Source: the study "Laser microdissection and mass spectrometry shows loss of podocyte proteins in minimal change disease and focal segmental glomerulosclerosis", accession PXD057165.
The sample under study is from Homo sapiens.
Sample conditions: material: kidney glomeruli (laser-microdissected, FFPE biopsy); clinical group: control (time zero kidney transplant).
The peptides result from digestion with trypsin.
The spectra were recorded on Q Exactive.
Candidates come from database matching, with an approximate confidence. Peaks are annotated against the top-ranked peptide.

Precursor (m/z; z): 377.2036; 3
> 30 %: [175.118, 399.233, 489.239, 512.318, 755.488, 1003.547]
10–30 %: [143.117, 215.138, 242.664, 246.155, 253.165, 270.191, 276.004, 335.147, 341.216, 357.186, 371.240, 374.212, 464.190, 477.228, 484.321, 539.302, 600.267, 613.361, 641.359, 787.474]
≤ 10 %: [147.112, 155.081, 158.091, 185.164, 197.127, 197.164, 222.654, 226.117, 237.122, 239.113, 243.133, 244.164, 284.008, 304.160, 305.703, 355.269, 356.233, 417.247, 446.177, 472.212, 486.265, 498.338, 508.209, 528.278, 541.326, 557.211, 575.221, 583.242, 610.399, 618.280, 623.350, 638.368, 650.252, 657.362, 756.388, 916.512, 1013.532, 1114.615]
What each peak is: y1 +R (175.118) | y2 +A (246.155) | y3 +Q (374.212) | y4 +D (489.239) | y5 +E (618.280) | b2 +LR (270.191) | b3 +E (399.233) | b4 +L (512.318) | b5 +E (641.359) | b6 +D (756.388) | y1-NH3 (158.091) | y3-NH3 (357.186) | y4-NH3 (472.212) | y5-H2O (600.267) | b2-NH3 (253.165) | b5-H2O (623.350) | a3 (371.240) | a4 (484.321) | a5 (613.361) | RELE internal (528.278)
Plausible peptides:
#1 LRELEDQAR (99%)
Mods: none; Molecular formula: C46H80N16O17; Precursor mass error: +0.2 ppm; Bond coverage: 7 of 8; Species: Homo sapiens; Order taken from the database: L1-R2